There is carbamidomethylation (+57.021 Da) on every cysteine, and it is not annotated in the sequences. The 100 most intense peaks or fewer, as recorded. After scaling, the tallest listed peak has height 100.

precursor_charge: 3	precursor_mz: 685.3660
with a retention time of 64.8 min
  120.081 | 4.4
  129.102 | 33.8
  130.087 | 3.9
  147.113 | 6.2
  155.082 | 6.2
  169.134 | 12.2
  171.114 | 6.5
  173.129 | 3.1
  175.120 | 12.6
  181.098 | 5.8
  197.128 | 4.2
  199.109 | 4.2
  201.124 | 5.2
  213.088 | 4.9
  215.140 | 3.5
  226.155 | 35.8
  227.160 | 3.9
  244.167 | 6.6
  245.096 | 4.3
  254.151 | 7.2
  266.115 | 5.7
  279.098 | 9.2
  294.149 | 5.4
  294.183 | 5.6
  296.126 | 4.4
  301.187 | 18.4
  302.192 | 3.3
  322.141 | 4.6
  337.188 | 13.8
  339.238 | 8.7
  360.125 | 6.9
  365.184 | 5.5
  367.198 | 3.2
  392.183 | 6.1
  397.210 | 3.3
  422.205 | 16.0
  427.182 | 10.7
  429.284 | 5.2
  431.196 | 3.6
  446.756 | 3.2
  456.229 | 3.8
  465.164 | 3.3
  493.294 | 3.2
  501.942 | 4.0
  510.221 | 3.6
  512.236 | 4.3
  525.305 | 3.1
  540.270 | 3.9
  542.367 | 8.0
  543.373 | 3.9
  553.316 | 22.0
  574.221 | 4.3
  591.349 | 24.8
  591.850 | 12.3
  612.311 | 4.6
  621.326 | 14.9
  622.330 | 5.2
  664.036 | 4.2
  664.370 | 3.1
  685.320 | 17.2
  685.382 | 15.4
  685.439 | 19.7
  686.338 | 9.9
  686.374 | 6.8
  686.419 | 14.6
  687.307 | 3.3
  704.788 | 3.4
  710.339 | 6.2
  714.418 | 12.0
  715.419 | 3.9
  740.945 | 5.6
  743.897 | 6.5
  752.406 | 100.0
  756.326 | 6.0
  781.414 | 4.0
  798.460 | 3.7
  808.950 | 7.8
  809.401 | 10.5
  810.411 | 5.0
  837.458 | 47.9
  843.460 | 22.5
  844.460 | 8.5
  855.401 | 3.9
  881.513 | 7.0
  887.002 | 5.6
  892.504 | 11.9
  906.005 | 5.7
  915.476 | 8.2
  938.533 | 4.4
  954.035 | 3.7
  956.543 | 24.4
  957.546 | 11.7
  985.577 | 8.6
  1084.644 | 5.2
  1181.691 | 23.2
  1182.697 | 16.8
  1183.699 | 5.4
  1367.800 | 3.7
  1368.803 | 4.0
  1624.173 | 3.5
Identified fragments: y2-H2O = 226.155 | y1-H2O = 129.102 | y11(2+) = 591.349 | y9 = 956.543 | y11 = 1181.691 | y8 = 843.460 | y3 = 301.187 | y11+i = 1182.697 | y11(2+)+i = 591.850 | y7 = 714.418 | y9+i = 957.546 | int. PDVD = 427.182 | int. PKI = 339.238 | y8+i = 844.460 | y5 = 542.367 | b3 = 360.125 | y2 = 244.167 | b7-CH4SO = 710.339 | y1 = 147.113 | b7-H2O = 756.326 | b2-CH4SO = 181.098 | y14(2+) = 740.945 | y11+2i = 1183.699 | y10 = 1084.644 | y4 = 429.284 | b3-CH4SO = 296.126 | y9-H2O = 938.533 | b5 = 574.221 | b2 = 245.096 | parent-CH4SO(3+) = 664.036 | y13+i = 1368.803 | y1-NH3 = 130.087 | y7+i = 715.419 | int. PDVDI = 540.270 | y2-H2O+i = 227.160 | y5+i = 543.373 | b8-H2O = 855.401 | y18(2+) = 954.035 | y13 = 1367.800 | y15(2+) = 798.460 | b5-CH4SO = 510.221 | b6 = 687.307 | y3+i = 302.192 | parent-CH4SO(3+)+i = 664.370 | int. PKIEG = 525.305
Best candidate: M[+15.9949]PDVDISVPKIEGDLKGPK, 0.99
Calculated mass: 2053.0765 Da
Matched intensity: 43%
Cleavages seen: 16 of 18
Protein: Neuroblast differentiation-associated protein AHNAK (AHNAK, Q09666)
Position in protein: 5145-5163
Species: Homo sapiens
Observed mass: 2053.076 Da

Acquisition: Sampled organism(s): Homo sapiens. Experimental condition: clinical group: histologically normal; time: fetal; material: heart; extract: basic reversed-phase peptide fractionation; method: basic reversed-phase fractionation, LTQ Orbitrap Elite; fraction: 04. The digest was prepared with trypsin. The fragments were produced by HCD.